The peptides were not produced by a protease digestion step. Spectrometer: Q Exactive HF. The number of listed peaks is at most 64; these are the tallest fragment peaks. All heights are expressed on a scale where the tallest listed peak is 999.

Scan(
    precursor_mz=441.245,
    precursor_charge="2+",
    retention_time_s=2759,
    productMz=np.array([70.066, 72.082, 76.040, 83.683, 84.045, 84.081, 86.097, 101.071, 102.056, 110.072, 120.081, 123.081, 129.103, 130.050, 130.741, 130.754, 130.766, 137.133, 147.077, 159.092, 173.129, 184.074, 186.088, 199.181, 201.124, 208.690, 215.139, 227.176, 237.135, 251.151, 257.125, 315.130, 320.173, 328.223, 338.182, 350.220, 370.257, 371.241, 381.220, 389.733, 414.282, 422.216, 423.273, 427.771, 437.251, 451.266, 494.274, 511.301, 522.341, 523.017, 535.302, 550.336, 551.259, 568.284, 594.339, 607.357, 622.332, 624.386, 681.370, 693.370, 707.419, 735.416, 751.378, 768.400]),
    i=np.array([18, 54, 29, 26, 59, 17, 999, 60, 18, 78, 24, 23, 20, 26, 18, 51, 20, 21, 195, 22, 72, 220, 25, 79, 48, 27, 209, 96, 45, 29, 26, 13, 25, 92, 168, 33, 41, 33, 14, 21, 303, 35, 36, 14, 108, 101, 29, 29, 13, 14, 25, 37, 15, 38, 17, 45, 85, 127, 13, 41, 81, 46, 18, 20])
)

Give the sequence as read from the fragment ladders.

Precursor record: m/z 441.245 | charge 2+ | neutral mass 880.475 Da.

Starting from water plus a proton (19.018), the y series reads from the C-terminus:
y1 76.040: +57.022 = G
y2 147.077: +71.037 = A
y? 568.284: +421.207 = an unassigned stretch
y? 681.370: +113.086 = L/I
y? 768.400: +87.030 = S
Going from the last y ion to the whole peptide (MH+): 113.08 = L/I

b ions, from the N-terminus, starting at a proton (1.007):
b2 201.124: +200.117 = a gap that could be L/I + S, or T + V
b4 451.266: +250.142 = a gap that could be H + L/I
b5 550.336: +99.070 = V
b6 607.357: +57.021 = G
b7 735.416: +128.059 = Q
MH+ less water exceeds the last b ion by 128.06, corresponding to a gap that could be Q, or A + G

From b 451.266, y 568.284 and the neutral mass: 137.06 = H

Sequence matched: ISIHVGQAG (theoretical mass 880.477 Da). Telling L from I takes more than these masses.

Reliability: 99%
Peak annotations: 72.08 = imm V; 76.04 = y1+; 84.05 = imm Q-NH3; 86.10 = imm L/I; 101.07 = imm Q; 110.07 = imm H; 147.08 = y2+; 173.13 = a2+; 186.09 = internal GQ; 201.12 = b2+; 237.14 = internal HV; 251.15 = internal IH; 257.13 = y3-H2O+; 315.13 = y4-NH3+; 320.17 = internal SIH-H2O; 338.18 = internal SIH; 350.22 = internal IHV; 422.22 = internal HVGQ; 423.27 = a4+; 437.25 = internal SIHV; 451.27 = b4+; 522.34 = a5+; 550.34 = b5+; 551.26 = y6-NH3+; 568.28 = y6+; 607.36 = b6+; 681.37 = y7+; 707.42 = a7+; 735.42 = b7+; 751.38 = y8-NH3+; 768.40 = y8+